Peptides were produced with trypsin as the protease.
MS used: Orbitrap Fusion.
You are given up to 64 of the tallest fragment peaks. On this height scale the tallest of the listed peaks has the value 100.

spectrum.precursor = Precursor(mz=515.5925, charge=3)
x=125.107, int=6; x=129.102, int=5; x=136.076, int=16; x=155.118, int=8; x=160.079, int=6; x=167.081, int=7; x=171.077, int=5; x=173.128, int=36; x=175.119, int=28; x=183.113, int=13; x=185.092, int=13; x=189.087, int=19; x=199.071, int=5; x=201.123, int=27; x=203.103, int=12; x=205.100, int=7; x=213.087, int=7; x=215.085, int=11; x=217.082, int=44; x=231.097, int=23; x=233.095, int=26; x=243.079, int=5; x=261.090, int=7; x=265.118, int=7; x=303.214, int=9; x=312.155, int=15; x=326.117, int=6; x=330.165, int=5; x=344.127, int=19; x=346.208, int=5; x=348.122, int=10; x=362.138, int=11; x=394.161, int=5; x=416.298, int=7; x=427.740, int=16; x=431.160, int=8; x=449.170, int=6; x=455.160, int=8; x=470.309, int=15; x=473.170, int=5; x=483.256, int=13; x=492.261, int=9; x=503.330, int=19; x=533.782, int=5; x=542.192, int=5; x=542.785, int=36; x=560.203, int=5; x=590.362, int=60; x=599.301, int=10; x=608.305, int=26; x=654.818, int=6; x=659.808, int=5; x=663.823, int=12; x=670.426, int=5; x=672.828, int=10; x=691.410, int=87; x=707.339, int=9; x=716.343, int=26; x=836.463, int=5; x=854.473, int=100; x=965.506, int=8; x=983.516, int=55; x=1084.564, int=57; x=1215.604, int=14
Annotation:
175.119 → y1
303.214 → y2
416.298 → y3
503.330 → y4
590.362 → y5
691.410 → y6
346.208 → y6^2
854.473 → y7
427.740 → y7^2
983.516 → y8
492.261 → y8^2
1084.564 → y9
542.785 → y9^2
1215.604 → y10
608.305 → y10^2
672.828 → y11^2
716.343 → y12^2
201.123 → b2
330.165 → b3
836.463 → y7-H2O
965.506 → y8-H2O
483.256 → y8-H2O^2
533.782 → y9-H2O^2
599.301 → y10-H2O^2
663.823 → y11-H2O^2
707.339 → y12-H2O^2
183.113 → b2-H2O
312.155 → b3-H2O
173.128 → a2
171.077 → internal TS-H2O
189.087 → internal TS
199.071 → internal SE-H2O
203.103 → internal TE-CO
205.100 → internal MT-CO
213.087 → internal TE-H2O
215.085 → internal MT-H2O
217.082 → internal SE
231.097 → internal TE
233.095 → internal MT
243.079 → internal EM-H2O
261.090 → internal EM
265.118 → internal YT
344.127 → internal EMT-H2O
348.122 → internal SEM
362.138 → internal EMT
394.161 → internal TEY
449.170 → internal SEMT
136.076 → immonium Y
Proposed sequence: LSEMTEYTSSLKR
Confidence: confident, 99%
Theoretical neutral mass: 1543.7552 Da; Error: +0.3 ppm; Cleavages seen: 12 of 12; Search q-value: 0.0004